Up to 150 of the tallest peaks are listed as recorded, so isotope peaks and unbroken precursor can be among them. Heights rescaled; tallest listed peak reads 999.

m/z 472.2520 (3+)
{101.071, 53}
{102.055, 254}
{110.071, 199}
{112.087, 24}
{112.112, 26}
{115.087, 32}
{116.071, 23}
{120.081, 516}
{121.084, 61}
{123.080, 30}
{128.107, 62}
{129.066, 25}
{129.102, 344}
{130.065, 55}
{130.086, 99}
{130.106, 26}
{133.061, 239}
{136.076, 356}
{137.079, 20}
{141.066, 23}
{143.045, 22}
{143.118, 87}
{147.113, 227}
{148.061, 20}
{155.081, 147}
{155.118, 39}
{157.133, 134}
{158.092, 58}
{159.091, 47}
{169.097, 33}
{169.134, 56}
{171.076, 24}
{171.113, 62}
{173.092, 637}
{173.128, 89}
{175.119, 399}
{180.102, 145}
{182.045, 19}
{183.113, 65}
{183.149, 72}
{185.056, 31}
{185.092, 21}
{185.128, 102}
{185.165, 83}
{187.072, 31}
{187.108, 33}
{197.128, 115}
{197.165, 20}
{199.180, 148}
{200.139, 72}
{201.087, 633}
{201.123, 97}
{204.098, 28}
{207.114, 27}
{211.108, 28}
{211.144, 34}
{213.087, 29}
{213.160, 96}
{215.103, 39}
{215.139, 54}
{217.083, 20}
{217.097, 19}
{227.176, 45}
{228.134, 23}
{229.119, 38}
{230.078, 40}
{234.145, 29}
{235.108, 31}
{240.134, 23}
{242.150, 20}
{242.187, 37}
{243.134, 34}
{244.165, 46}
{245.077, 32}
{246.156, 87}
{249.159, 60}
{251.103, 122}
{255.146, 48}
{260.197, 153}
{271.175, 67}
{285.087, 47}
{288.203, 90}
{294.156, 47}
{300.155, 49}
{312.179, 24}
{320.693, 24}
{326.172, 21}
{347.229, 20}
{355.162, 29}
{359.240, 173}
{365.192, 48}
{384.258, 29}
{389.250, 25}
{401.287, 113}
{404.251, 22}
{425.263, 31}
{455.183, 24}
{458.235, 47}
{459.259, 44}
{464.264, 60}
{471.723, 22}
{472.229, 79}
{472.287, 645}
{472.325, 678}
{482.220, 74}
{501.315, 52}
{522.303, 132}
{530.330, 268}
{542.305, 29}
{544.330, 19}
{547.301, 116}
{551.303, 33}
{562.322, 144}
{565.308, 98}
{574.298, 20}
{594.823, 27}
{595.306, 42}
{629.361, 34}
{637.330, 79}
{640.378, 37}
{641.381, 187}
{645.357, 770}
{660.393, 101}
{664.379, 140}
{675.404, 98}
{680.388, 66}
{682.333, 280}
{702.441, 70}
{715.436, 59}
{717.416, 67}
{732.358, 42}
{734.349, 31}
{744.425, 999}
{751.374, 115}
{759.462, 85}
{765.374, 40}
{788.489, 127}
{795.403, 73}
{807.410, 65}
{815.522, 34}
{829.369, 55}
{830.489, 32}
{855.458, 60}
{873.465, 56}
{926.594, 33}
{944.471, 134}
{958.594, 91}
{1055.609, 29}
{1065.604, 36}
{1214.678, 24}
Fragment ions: 175.119 is y1, 246.156 is y2, 359.240 is y3, 522.303 is y4, 637.330 is y5, 751.374 is y6, 294.156 is b3, 365.192 is b4, 464.264 is b5, 565.308 is b6, 664.379 is b7, 158.092 is y1-NH3, 734.349 is y6-NH3, 547.301 is b6-H2O, 129.102 is a2, 110.071 is immonium H, 112.087 is immonium R-NH3, 136.076 is immonium Y, 130.106 is a2 isotope, 137.079 is immonium Y isotope
Possible sequences:
1) GVHAVTVNDYLAR - 0.99
Mods: none | Monoisotopic mass: 1413.7365 Da | Share of listed intensity explained: 17% | Bonds covered: 10 of 12 | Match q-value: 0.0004 | Observed mass: 1413.734 Da | Order not shown by the fragments: G1-H3

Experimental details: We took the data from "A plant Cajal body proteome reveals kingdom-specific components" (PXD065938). Organism(s): Nicotiana benthamiana. Experimental condition: material: leaf nuclear fractions and isolated Cajal bodies; extract: fluorescence-activated sorted nuclei and particles, crosslink reversed; method: label-free, Orbitrap Exploris 480, top20 HCD; pooled peak list. Digest: trypsin. Fragment peaks have been charge-reduced to 1+ wherever their charge could be determined.